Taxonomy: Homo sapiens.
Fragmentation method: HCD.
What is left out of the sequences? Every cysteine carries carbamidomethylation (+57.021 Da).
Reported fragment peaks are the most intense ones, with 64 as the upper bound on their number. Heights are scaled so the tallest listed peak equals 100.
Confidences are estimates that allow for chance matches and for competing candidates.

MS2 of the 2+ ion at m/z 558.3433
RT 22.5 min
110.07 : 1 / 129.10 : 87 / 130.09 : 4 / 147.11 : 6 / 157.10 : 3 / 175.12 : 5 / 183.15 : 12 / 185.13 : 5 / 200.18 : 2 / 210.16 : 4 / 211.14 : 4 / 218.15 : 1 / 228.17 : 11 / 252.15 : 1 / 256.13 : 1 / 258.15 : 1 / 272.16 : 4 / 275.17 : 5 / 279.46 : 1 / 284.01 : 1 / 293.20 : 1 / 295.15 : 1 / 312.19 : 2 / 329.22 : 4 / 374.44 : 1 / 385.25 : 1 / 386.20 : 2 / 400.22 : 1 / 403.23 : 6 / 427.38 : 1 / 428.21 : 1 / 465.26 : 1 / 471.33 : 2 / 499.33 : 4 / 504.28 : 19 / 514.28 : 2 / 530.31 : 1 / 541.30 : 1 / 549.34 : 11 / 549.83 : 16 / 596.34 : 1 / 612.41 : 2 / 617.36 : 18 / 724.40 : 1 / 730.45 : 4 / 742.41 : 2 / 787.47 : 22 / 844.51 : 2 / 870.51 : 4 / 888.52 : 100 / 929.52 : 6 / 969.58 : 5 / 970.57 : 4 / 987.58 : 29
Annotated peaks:
888.52 → y9
129.10 → y1-H2O
987.58 → y10
787.47 → y8
504.28 → y5
617.36 → y6
549.83 → parent-NH3++
228.17 → b2
549.34 → parent-H2O++
403.23 → y4
147.11 → y1
275.17 → y3
969.58 → b10
329.22 → b3
272.16 → int TGI
211.14 → b2-NH3
730.45 → y7
130.09 → y1-NH3
499.33 → b5
970.57 → y10-NH3
210.16 → b2-H2O
870.51 → y9-H2O
471.33 → a5
386.20 → y4-NH3
312.19 → b3-NH3
200.18 → a2
612.41 → b6
385.25 → int TGII
218.15 → y2
400.22 → int ITQG
258.15 → y3-NH3
Top hit: KVTGIITQGAK, probability 0.99
Modifications: none; Formula: C49H90N14O15; Precursor mass error: +0.9 ppm; Explained intensity: 88%; Bonds covered: 10 of 10; Source protein: EGF-like repeat and discoidin I-like domain-containing protein 3 (EDIL3, O43854); Location: 387-397; Order not fixed by the main ion series: none